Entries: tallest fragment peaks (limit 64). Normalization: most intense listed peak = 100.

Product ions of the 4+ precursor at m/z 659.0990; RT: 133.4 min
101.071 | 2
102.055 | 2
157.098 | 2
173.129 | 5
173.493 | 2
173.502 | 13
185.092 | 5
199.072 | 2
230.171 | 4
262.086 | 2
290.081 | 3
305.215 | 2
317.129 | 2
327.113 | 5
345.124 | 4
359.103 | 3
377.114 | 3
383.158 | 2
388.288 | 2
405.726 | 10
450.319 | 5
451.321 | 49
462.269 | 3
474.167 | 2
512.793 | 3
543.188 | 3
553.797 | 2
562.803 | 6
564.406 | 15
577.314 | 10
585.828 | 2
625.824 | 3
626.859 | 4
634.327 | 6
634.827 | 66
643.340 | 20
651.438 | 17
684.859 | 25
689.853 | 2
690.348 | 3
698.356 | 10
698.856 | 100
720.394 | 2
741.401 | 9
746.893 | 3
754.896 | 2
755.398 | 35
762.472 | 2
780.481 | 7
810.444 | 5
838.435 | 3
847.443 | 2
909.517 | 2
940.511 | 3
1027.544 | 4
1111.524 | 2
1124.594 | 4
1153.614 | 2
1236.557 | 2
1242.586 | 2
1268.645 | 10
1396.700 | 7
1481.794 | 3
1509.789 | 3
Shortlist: {"[+304.2071]-RYADLTEDQLPSC[+57.0215]ESLK[+304.2071]": "99%"}
Elemental formula: C101[13C]14H187N25[15N]4O38S | Calculated monoisotopic mass: 2632.3664 Da | Mass error: +0.2 ppm | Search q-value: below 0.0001 | From protein: Phosphoglycerate mutase 1 (Pgam1, Q9DBJ1) | Location: 141-157 | Stretches of unproven order: R1-D4
Fragment annotation:
101.071 | 2 imm Q
102.055 | 2 imm E
157.098 | 2 PS-CO internal
173.129 | 5 ?
173.493 | 2 ?
173.502 | 13 ?
185.092 | 5 PS internal
199.072 | 2 ?
230.171 | 4 ?
262.086 | 2 C[+57.0215]E-CO internal
290.081 | 3 C[+57.0215]E internal
305.215 | 2 tag ion
317.129 | 2 ?
327.113 | 5 PSC[+57.0215]-H2O internal
345.124 | 4 PSC[+57.0215] internal
359.103 | 3 SC[+57.0215]E-H2O internal
377.114 | 3 SC[+57.0215]E internal
383.158 | 2 ?
388.288 | 2 ?
405.726 | 10 b4++
450.319 | 5 ?
451.321 | 49 y1+
462.269 | 3 b5++
474.167 | 2 PSC[+57.0215]E internal
512.793 | 3 b6++
543.188 | 3 ?
553.797 | 2 y7-H2O++
562.803 | 6 y7++
564.406 | 15 y2+
577.314 | 10 b7++
585.828 | 2 ?
625.824 | 3 b8-H2O++
626.859 | 4 ?
634.327 | 6 ?
634.827 | 66 b8++
643.340 | 20 ?
651.438 | 17 y3+
684.859 | 25 ?
689.853 | 2 b9-H2O++
690.348 | 3 b9-NH3++
698.356 | 10 ?
698.856 | 100 b9++
720.394 | 2 ?
741.401 | 9 ?
746.893 | 3 b10-NH3++
754.896 | 2 ?
755.398 | 35 b10++
762.472 | 2 y4-H2O+
780.481 | 7 y4+
810.444 | 5 b4+
838.435 | 3 b12-H2O++
847.443 | 2 b12++
909.517 | 2 ?
940.511 | 3 y5+
1027.544 | 4 y6+
1111.524 | 2 ?
1124.594 | 4 y7+
1153.614 | 2 b7+
1236.557 | 2 ?
1242.586 | 2 ?
1268.645 | 10 b8+
1396.700 | 7 b9+
1481.794 | 3 a10+
1509.789 | 3 b10+

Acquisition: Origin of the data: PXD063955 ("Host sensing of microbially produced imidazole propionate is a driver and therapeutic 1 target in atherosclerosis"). Organism of origin: Mus musculus. The protease used was trypsin. Instrument and fragmentation method: Orbitrap Fusion, HCD.